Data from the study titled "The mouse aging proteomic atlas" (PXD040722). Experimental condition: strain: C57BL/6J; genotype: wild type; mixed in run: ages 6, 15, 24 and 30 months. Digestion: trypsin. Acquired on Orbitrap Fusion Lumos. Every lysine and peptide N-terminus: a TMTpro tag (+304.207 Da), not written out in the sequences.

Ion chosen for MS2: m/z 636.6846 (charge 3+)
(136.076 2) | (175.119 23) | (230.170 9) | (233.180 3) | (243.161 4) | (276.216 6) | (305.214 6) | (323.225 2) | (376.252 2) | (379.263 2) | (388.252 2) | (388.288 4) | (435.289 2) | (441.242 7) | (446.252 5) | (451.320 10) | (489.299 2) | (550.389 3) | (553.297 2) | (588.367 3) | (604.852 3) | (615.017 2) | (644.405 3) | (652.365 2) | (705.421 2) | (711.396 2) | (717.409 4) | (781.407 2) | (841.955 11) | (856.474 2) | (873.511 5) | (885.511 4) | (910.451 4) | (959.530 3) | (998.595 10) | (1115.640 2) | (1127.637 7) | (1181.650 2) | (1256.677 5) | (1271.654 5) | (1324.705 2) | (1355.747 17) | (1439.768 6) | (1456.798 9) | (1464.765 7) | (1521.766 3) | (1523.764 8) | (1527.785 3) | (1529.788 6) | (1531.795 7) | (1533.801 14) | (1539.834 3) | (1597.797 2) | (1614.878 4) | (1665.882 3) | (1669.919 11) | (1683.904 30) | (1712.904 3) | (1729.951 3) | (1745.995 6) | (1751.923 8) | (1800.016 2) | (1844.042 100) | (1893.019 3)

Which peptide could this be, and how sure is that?
M[Oxidation]TVEEIYKDR, 0.99

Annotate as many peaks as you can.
{"y1 +R": 175.119, "y4 +YKD": 885.511, "y5 +I": 998.595, "y6 +E": 1127.637, "y7 +E": 1256.677, "y8 +V": 1355.747, "y9 +T": 1456.798, "b2 +M[Oxidation]T": 553.297, "b3 +V": 652.365, "b4 +E": 781.407, "b5 +E": 910.451, "y3-NH3": 705.421, "y9-NH3": 1439.768, "b2-CH4SO": 489.299, "b3-CH4SO": 588.367, "b4-CH4SO": 717.409, "b6-CH4SO": 959.530, "b9-CH4SO": 1669.919, "int(YKD)": 711.396, "Imm-Y": 136.076, "cleaved tag": 305.214}

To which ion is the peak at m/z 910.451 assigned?
mz=910.451; ion=b5; description=the first 5 residues (MTVEE), charge 1+